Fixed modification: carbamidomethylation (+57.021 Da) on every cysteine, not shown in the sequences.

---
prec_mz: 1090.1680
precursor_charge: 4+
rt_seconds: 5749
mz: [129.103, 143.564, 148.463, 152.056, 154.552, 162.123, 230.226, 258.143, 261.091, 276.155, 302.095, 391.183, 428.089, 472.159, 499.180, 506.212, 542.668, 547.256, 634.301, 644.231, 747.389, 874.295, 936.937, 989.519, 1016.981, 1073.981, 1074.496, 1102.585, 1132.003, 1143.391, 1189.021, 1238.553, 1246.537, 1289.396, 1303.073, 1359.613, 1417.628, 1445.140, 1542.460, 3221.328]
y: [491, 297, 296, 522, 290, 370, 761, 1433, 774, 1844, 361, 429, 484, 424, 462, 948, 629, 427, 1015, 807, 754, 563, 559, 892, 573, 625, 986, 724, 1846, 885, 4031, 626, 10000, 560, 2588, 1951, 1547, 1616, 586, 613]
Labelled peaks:
- 1246.537: y21++
- 1189.021: y20++
- 1303.073: y22++
- 1359.613: y23++
- 276.155: y2
- 258.143: y2-H2O
- 634.301: y5
- 506.212: y4
- 989.519: y8
- 644.231: b7-H3PO4
- 261.091: b2
- 747.389: y6
- 1102.585: y9
- 1073.981: y18++
- 1542.460: b15-H3PO4
- 874.295: b9-H3PO4
- 129.103: y1-H2O
- 428.089: b3
- 391.183: y3
Plausible peptides:
1) MES(+79.97)EGGADDS(+79.97)AEEGDLLDDDDNEDRGDDQLELIKDDEK (confidence 90%)
Chemical formula: C165H259N45O87P2S
Monoisotopic mass: 4356.6422 Da
Mass error: +0.2 ppm
Share of listed intensity explained: 68%
Bonds covered: 14 of 37
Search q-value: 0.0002
Protein: Heterogeneous nuclear ribonucleoproteins C1/C2 (HNRNPC, P07910)
Location: 251-288
Organism: Homo sapiens
Residues whose order the peaks leave open: M1-E2, E4-D15, D21-Q29, E31-L32, E37-K38

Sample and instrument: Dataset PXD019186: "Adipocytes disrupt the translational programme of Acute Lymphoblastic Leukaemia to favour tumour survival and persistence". Sample source (organism): Homo sapiens. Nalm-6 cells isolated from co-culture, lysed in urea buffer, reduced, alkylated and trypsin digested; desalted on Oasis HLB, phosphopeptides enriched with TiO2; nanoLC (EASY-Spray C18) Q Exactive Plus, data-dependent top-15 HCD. Experimental condition: strain: Nalm-6; material: leukaemia cells isolated from co-culture; health: acute lymphoblastic leukaemia; medium: RPMI 1640 with 10% FBS; extract: phosphopeptides (TiO2 enrichment). Enzymatic digestion was performed using trypsin.